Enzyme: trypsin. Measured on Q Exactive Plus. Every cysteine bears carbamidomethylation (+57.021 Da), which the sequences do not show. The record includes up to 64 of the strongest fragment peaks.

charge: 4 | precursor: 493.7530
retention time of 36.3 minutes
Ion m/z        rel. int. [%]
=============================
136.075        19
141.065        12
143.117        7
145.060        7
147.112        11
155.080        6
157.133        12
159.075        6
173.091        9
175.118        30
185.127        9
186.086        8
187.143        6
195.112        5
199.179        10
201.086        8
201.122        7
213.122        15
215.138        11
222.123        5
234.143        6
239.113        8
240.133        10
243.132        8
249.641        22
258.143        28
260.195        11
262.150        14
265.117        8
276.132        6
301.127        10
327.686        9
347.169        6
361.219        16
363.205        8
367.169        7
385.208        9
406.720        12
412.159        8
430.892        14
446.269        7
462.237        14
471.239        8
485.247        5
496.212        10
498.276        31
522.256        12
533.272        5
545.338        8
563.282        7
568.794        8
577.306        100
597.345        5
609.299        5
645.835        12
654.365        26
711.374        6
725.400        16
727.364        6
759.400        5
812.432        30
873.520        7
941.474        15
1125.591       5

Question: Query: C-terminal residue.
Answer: Arginine, R.

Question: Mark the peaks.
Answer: 175.12 is y1 +R, 262.15 is y2 +S, 361.22 is y3 +V, 498.28 is y4 +H, 249.64 is y4^2, 597.35 is y5 +V, 654.37 is y6 +G, 327.69 is y6^2, 725.40 is y7 +A, 363.21 is y7^2, 812.43 is y8 +S, 406.72 is y8^2, 941.47 is y9 +E, 471.24 is y9^2, 1125.59 is y11 +AL, 186.09 is b3 +GGA, 462.24 is y9-H2O^2, 347.17 is int. FQA, 533.27 is int. EKFQ

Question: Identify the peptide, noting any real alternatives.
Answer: GGAEEKFQALESAGVHVSR
ID confidence: 0.99
Not ruled out: none found

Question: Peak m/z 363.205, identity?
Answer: That peak, m/z 363.205, is y7^2: the last 7 residues (AGVHVSR), charge 2+.

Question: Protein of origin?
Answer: Succinate--CoA ligase [ADP-forming] subunit alpha, mitochondrial (SCS-alpha, B7G0K7), residues 264 to 282.

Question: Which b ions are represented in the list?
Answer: b3.